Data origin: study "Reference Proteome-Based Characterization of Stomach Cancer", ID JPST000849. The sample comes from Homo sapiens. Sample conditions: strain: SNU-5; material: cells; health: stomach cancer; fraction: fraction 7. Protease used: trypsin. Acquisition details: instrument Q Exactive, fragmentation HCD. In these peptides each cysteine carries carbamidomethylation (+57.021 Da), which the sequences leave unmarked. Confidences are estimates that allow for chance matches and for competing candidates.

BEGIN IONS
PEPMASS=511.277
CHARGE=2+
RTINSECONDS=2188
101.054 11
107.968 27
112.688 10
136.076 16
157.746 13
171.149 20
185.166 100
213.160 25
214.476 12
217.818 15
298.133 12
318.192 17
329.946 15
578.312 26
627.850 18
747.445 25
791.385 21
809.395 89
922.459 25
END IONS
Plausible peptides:
1. VLSGSPYYK[Label:13C(6)15N(2)] (99%)
Modified residues: a heavy SILAC label on K9
Formula: C42[13C]6H72N8[15N]2O14
Share of listed intensity explained: 59%
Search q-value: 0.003
Protein: NBAS subunit of NRZ tethering complex (NBAS, A2RRP1)
Taxon: Homo sapiens
Measured neutral mass: 1020.539 Da
Matched peaks:
- 318.192: y2
- 578.312: y4
- 809.395: y7
- 213.160: b2
- 791.385: y7-H2O
- 185.166: a2
- 136.076: imm. Y